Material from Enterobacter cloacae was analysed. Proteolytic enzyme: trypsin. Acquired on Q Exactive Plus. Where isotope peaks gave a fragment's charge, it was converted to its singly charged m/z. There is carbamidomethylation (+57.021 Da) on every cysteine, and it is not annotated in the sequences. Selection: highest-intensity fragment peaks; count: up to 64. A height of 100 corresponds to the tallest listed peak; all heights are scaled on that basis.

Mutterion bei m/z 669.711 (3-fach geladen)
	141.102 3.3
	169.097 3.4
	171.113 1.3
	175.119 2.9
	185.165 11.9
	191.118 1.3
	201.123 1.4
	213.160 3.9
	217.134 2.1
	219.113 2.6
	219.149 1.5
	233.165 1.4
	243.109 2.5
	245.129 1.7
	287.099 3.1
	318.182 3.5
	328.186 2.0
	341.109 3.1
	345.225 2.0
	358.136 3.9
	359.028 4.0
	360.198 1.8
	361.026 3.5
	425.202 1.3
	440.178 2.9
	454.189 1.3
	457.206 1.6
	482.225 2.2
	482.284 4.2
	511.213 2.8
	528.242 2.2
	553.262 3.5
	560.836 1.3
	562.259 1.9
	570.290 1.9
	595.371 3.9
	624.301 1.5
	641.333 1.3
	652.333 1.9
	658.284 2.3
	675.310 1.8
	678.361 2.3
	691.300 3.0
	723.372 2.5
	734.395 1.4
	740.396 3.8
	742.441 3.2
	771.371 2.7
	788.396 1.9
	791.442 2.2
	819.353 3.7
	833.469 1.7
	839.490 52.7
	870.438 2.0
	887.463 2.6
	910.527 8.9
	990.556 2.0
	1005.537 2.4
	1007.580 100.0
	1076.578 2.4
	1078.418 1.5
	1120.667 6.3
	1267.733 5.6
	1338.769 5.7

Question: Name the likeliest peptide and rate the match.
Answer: {"LVDNGAVAFIPAPFLHAVR": "99%"}

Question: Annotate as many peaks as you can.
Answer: internal-PA-CO 141.102, internal-PA 169.097, internal-AV 171.113, y1 175.119, a2 185.165, internal-AF-CO 191.118, b2 213.160, internal-PF-CO 217.134, internal-AF 219.113, internal-NGA 243.109, internal-PF 245.129, internal-DNG 287.099, internal-VAF 318.182, b3 328.186, y3 345.225, internal-DNGA 358.136, b4-NH3 425.202, b5-NH3 482.225, y4 482.284, b6-NH3 553.262, y10++ 560.836, b6 570.290, y5 595.371, b7-NH3 652.333, b8-NH3 723.372, b8 740.396, y6 742.441, y7 839.490, b9-NH3 870.438, b9 887.463, y8 910.527, y9-NH3 990.556, y9 1007.580, y10 1120.667, y11 1267.733, y12 1338.769

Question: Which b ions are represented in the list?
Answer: b2, b3, b6, b8 and b9.